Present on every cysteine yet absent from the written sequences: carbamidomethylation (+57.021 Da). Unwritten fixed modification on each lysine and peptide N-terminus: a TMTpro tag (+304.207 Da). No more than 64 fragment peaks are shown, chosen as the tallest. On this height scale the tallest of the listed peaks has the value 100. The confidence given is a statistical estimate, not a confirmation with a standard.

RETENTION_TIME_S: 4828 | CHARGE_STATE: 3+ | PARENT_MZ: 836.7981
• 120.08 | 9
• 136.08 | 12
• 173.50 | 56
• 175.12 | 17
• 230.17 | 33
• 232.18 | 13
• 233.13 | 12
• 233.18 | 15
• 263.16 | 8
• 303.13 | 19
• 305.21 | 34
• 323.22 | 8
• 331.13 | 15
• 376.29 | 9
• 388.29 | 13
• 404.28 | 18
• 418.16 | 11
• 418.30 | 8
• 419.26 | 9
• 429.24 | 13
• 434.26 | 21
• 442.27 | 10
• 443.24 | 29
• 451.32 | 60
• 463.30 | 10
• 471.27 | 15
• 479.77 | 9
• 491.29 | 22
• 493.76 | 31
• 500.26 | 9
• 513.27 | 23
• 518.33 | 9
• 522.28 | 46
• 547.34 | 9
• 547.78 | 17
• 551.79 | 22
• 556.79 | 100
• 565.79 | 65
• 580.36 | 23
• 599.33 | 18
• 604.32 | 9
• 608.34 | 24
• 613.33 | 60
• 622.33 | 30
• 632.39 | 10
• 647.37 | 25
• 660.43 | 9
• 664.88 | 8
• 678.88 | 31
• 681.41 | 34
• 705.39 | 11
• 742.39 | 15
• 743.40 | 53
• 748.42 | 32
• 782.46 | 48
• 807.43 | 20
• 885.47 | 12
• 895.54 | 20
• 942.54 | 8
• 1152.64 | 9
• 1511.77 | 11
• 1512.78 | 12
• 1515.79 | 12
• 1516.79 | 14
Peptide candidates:
- NVETHTGSLIEQLTTEK [very high]
Precursor mass error: -0.1 ppm
Intensity explained: 58%
Cleavages seen: 16 of 16
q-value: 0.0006
Species: Rattus norvegicus
Neutral mass: 2507.372 Da
Order not fixed by the main ion series: none
Labelled peaks: b8-H2O++ = 556.79, b8++ = 565.79, b9-H2O++ = 613.33, y1+ = 451.32, b11++ = 743.40, y4+ = 782.46, b7++ = 522.28, tag ion = 305.21, y3+ = 681.41, b4+ = 748.42, b10++ = 678.88, b6++ = 493.76, b9++ = 622.33, b5++ = 443.24, b3+ = 647.37, b7-H2O++ = 513.27, y2+ = 580.36, b12++ = 807.43, y5+ = 895.54, b5+ = 885.47, b1+ = 419.26, b2+ = 518.33, y7+ = 1152.64

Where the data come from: The analysed material came from Rattus norvegicus. Recorded for this sample: material: whole brain. Cleaved with trypsin. Run on Orbitrap Fusion, fragmented with HCD.